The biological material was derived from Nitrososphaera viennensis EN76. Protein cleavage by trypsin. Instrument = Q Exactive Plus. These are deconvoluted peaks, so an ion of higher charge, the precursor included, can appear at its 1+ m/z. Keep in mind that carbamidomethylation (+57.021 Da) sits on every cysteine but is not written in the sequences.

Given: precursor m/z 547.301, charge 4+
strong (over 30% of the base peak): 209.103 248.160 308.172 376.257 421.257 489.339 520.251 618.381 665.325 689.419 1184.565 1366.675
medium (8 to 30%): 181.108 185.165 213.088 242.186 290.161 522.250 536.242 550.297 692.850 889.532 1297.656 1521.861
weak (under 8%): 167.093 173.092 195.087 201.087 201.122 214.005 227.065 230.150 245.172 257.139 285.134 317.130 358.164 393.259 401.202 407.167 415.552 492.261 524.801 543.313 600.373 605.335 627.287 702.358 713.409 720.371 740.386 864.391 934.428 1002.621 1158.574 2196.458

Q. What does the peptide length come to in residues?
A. Residues: 20.

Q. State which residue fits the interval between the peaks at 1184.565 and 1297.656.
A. Measured gap 113.091 versus residue mass 113.084: a match to leucine or isoleucine (L/I).

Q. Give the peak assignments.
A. {"int GH-CO": 167.093, "int AE-CO": 173.092, "a2": 181.108, "int GH": 195.087, "int AE": 201.087, "int IS": 201.122, "b2": 209.103, "int DP": 213.088, "y2-H2O": 230.150, "int IK": 242.186, "y4(2+)": 245.172, "y2": 248.160, "b3-H2O": 290.161, "b3": 308.172, "int IED": 358.164, "y3": 376.257, "a4": 393.259, "int SIAE": 401.202, "int PDGH": 407.167, "b4": 421.257, "y4": 489.339, "int PDGHL": 520.251, "b10(2+)": 536.242, "b5": 550.297, "y5-H2O": 600.373, "y5": 618.381, "b6": 665.325, "y6": 689.419, "b13(2+)": 692.850, "b14-H2O(2+)": 740.386, "y8": 889.532, "b9": 934.428, "y9": 1002.621, "b11": 1184.565, "b12": 1297.656, "b13-H2O": 1366.675, "y14": 1521.861}

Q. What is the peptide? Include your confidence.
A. HAVIEDPDGHLISIAEIKTK
Reliability: almost certain, 99%

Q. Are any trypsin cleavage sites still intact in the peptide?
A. n = 1; after K18.

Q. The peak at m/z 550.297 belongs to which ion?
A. The ion observed at m/z 550.297 is b5. It represents the first 5 residues (HAVIE), charge 1+.

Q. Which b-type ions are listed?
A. b2, b3, b4, b5, b6, b9, b10, b11, b12 and b13.

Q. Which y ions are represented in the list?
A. y2, y3, y4, y5, y6, y8, y9 and y14.